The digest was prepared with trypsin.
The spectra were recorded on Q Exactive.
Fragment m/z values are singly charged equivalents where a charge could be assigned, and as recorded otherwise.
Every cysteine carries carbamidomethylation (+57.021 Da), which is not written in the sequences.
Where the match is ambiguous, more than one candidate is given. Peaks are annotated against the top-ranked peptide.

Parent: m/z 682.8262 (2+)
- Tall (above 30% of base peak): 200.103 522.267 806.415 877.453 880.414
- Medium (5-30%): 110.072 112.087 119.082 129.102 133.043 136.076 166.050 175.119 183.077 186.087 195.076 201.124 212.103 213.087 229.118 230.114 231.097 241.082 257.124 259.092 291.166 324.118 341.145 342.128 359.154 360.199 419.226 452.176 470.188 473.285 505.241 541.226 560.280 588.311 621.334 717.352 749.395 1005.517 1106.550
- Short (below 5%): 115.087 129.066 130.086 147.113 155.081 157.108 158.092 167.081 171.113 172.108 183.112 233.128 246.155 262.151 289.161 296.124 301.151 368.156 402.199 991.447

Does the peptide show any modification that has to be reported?
Modifications to report: none.

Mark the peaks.
y1 175.12; y2 262.15; y4 522.27; y5 621.33; y6 749.40; y7 806.42; y8 877.45; y9 1005.52; y10 1106.55; b2 259.09; y1-H2O 157.11; y1-NH3 158.09; y4-NH3 505.24; b2-H2O 241.08; b3-H2O 342.13; b4-H2O 470.19; b5-H2O 541.23; a2 231.10; AG internal 129.07; QA-CO internal 172.11; GQ internal 186.09; QA internal 200.10; TQ-H2O internal 212.10; TQ internal 230.11; QAG internal 257.12; TQA internal 301.15; ETQ-H2O internal 341.15; ETQ internal 359.15; R-NH3 immonium 112.09; Y immonium 136.08

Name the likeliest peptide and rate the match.
EETQAGQVPYSR
Conf.: 99%

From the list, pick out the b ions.
b2.

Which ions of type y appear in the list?
y1, y2, y4, y5, y6, y7, y8, y9 and y10.

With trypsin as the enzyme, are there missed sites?
None were missed.